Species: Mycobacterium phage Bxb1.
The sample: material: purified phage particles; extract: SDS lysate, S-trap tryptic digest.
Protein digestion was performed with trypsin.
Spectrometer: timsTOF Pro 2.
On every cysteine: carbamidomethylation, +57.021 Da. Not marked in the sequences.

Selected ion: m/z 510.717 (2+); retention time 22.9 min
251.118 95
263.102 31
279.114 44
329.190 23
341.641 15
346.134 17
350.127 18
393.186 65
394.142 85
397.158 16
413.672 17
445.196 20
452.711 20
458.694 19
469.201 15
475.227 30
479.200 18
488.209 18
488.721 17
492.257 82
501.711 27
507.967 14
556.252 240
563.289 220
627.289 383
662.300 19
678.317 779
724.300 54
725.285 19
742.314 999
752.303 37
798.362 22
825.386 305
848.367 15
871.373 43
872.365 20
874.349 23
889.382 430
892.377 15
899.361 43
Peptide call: MFDAYM(+15.99)AR
Est. probability: 0.99
Mods: oxidation on M6
Molecular formula: C44H65N11O13S2
Theoretical neutral mass: 1019.4205 Da
Backbone bonds with an ion: 5 of 7
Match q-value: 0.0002
Source protein: Portal protein (11, Q9B0B0)
Protein positions: 285-292
Order not fixed by the main ion series: M6-R8
Peak annotations: 251.118 a2, 263.102 internal FD, 279.114 b2, 329.190 y3-CH4SO, 393.186 y3, 394.142 b3, 445.196 y7++, 492.257 y4-CH4SO, 501.711 parent-H2O++, 556.252 y4, 563.289 y5-CH4SO, 627.289 y5, 678.317 y6-CH4SO, 724.300 y6-H2O, 725.285 y6-NH3, 742.314 y6, 825.386 y7-CH4SO, 871.373 y7-H2O, 872.365 y7-NH3, 889.382 y7